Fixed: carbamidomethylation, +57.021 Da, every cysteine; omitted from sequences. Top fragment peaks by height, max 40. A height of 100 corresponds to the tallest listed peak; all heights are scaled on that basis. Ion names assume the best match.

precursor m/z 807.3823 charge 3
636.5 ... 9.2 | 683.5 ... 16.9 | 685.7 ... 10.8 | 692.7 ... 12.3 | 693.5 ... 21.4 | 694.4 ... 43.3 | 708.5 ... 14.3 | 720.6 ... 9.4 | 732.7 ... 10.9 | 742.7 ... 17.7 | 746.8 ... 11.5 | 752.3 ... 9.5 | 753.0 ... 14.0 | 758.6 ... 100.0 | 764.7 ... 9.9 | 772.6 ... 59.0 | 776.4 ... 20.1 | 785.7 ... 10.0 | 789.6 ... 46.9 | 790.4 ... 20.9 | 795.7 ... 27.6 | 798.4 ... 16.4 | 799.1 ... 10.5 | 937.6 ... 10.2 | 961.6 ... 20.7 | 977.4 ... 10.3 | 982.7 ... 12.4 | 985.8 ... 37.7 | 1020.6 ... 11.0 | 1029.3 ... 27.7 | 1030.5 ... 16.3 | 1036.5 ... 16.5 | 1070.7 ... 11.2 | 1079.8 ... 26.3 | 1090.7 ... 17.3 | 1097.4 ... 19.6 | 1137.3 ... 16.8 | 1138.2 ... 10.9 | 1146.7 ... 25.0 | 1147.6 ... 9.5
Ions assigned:
1036.5 y9+
982.7 y17++
1146.7 y20++ +VND
683.5 b6+
742.7 b13++
985.8 b17++
1029.3 b18++ +S
1079.8 b19++ +T
1137.3 b20++ +D
758.6 b20+++
Suggested sequence: KVNDLIKEEAEDVKNDESTDE
Probability correct: 99%
Formula: C99H162N26O44
Calculated mass: 2419.1238 Da
Error: +0.5 ppm
Backbone bonds with an ion: 9 of 20
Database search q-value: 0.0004
Source protein: Exodeoxyribonuclease 7 small subunit (xseB, P67460)
Protein positions: 56-76

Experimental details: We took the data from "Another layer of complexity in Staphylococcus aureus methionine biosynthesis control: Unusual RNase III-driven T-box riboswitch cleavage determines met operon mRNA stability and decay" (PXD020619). Source organism: Staphylococcus aureus subsp. aureus str. Newman. enzyme=trypsin. Peptide fragmentation: CID. Fragment masses are of low resolution, good to about 0.5 m/z.